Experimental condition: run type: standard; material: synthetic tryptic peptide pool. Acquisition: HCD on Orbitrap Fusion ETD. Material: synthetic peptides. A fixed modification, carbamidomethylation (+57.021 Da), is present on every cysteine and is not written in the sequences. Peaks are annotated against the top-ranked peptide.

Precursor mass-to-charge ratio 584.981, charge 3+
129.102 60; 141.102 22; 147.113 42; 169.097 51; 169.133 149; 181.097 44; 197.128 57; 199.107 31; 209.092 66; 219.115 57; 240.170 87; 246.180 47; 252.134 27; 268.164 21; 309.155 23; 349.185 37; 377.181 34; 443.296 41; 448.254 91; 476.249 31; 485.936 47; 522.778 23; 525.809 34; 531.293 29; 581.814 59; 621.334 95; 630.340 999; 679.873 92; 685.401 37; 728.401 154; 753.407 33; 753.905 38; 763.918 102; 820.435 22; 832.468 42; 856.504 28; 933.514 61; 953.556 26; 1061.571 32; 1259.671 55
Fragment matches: 147.113 = y1, 443.296 = y4, 685.401 = y6, 832.468 = y7, 933.514 = y8, 1061.571 = y9, 531.293 = y9^2+, 581.814 = y10^2+, 1259.671 = y11, 630.340 = y11^2+, 679.873 = y12^2+, 728.401 = y13^2+, 485.936 = y13^3+, 763.918 = y14^2+, 129.102 = y1-H2O, 522.778 = y9-NH3^2+, 621.334 = y11-H2O^2+, 209.092 = b2-H2O, 377.181 = b4-H2O, 476.249 = b5-H2O, 199.107 = a2, 141.102 = int. PA-CO, 169.097 = int. PA, 169.133 = int. PV-CO, 197.128 = int. PV, 268.164 = int. APV
Proposed peptide: EPAPVPTQTFQNPAKK, 99%
Modifications: none
Molecular formula: C79H125N21O24